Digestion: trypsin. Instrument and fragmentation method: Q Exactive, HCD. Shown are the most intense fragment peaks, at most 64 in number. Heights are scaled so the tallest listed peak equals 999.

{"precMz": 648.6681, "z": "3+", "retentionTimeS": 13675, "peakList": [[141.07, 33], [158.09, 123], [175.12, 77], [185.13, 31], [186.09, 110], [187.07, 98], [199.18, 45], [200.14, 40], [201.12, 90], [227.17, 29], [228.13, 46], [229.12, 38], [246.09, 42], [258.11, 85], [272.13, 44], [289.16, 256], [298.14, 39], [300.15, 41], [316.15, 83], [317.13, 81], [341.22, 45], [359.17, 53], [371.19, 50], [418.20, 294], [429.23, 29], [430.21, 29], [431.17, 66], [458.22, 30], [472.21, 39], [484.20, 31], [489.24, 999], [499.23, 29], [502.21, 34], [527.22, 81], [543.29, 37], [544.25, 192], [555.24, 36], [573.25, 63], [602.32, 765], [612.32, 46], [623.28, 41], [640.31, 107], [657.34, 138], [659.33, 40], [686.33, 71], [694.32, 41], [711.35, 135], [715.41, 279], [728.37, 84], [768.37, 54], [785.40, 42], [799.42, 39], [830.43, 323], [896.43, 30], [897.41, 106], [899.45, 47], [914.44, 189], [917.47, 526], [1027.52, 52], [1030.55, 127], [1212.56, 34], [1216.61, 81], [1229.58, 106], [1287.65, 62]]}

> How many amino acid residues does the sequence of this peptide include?
Number of residues: 18.

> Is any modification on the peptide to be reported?
None.

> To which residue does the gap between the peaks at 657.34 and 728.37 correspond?
The peaks are 71.03 apart, matching alanine (A) with residue mass 71.04.

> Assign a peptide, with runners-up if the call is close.
1. NAMNLLAGELSDLLAENR (0.99)

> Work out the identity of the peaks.
175.12 [y(1) +R]; 289.16 [y(2) +N]; 418.20 [y(3) +E]; 489.24 [y(4) +A]; 602.32 [y(5) +L]; 715.41 [y(6) +L]; 830.43 [y(7) +D]; 917.47 [y(8) +S]; 1030.55 [y(9) +L]; 1216.61 [y(11) +GE]; 1287.65 [y(12) +A]; 543.29 [y(15)(3+) +NLL]; 186.09 [b(2) +NA]; 317.13 [b(3) +M]; 431.17 [b(4) +N]; 544.25 [b(5) +L]; 657.34 [b(6) +L]; 728.37 [b(7) +A]; 785.40 [b(8) +G]; 914.44 [b(9) +E]; 1027.52 [b(10) +L]; 1229.58 [b(12) +SD]; 272.13 [y(2)-NH3]; 899.45 [y(8)-H2O]; 527.22 [b(5)-NH3]; 640.31 [b(6)-NH3]; 711.35 [b(7)-NH3]; 768.37 [b(8)-NH3]; 896.43 [b(9)-H2O]; 897.41 [b(9)-NH3]; 1212.56 [b(12)-NH3]; 158.09 [a(2)]; 185.13 [int(LA)]; 187.07 [int(GE)]; 199.18 [int(LL-CO)]; 200.14 [int(NL-CO)]; 201.12 [int(LS)]; 227.17 [int(LL)]; 228.13 [int(NL)]; 229.12 [int(DL)]; 246.09 [int(MN)]; 258.11 [int(AGE)]; 298.14 [int(LSD-H2O)]; 300.15 [int(GEL)]; 316.15 [int(LSD)]; 341.22 [int(NLL)]; 359.17 [int(MNL)]; 371.19 [int(LAGE)]; 429.23 [int(LSDL)]; 430.21 [int(AMNL)]